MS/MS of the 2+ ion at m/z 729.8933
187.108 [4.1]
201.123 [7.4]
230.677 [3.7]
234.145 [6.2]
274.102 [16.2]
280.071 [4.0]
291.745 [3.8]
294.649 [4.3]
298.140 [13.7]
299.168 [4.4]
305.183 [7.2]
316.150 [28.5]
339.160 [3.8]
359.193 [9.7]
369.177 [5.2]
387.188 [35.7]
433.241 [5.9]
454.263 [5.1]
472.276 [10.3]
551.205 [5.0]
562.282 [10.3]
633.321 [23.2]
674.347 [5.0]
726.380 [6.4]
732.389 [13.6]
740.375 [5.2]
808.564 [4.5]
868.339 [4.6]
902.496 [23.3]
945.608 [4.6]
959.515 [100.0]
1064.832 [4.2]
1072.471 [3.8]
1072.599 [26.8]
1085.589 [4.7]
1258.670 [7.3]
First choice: LSDAIGGLVAEQASK
Estimated confidence: confident, 99%
Alternatives: n/a
PTMs: none | Molecular formula: C62H107N17O23 | Theoretical neutral mass: 1457.7726 Da | Precursor error: -0.4 ppm | Explained intensity: 79% | Backbone bonds with an ion: 11 of 14 | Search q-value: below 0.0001 | Taxon: Chaetomium thermophilum | Residues the ladder does not order: L1-S2, G7-L8, S14-K15
Ions assigned:
  201.12 b(2)
  234.15 y(2)
  274.10 int SDA
  298.14 b(3)-H2O
  305.18 y(3)
  316.15 b(3)
  359.19 a(4)
  369.18 b(4)-H2O
  387.19 b(4)
  433.24 y(4)
  562.28 y(5)
  633.32 y(6)
  732.39 y(7)
  902.50 y(9)
  959.52 y(10)
  1072.60 y(11)
  1258.67 y(13)

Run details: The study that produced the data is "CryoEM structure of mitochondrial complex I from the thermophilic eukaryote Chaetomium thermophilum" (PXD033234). Biological source: Thermochaetoides thermophila. Conditions of this sample: material: purified mitochondrial complex I. Enzyme: trypsin. Fragmentation was carried out by HCD, with Orbitrap Fusion Lumos as the instrument.